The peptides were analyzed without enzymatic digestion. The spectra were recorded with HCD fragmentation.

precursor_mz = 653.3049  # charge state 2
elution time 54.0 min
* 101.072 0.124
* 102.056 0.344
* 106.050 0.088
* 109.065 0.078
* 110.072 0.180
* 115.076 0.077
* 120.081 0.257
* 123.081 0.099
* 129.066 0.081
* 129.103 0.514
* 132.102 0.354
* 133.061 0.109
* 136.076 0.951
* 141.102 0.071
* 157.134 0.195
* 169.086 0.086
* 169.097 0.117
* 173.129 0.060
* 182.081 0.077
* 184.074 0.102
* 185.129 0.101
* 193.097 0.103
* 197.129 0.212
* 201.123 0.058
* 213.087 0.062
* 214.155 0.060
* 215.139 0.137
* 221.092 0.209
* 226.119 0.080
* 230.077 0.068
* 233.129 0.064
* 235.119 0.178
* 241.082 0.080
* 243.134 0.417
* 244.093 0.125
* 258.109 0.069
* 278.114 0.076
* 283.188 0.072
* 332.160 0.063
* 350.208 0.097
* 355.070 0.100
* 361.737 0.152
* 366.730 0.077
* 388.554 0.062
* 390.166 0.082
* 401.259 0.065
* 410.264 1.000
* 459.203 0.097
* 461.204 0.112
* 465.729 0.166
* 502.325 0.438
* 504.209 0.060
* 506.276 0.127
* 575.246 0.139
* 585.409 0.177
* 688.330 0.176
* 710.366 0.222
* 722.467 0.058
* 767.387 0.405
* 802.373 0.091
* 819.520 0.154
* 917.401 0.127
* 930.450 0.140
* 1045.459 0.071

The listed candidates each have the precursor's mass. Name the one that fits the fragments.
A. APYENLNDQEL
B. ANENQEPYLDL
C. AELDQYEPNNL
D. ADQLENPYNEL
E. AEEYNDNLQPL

Option A. Counting the matched b and y ions gives 9 for A, 1 for B, 1 for C, 2 for D and 1 for E.

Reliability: 99%
Annotated peaks: {"101.072": "immonium Q", "102.056": "immonium E", "132.102": "y1", "136.076": "immonium Y", "141.102": "a2", "169.097": "b2", "243.134": "y2-H2O", "332.160": "b3", "390.166": "int. PYE", "461.204": "b4", "504.209": "int. PYEN", "575.246": "b5", "688.330": "b6", "802.373": "b7", "917.401": "b8", "1045.459": "b9"}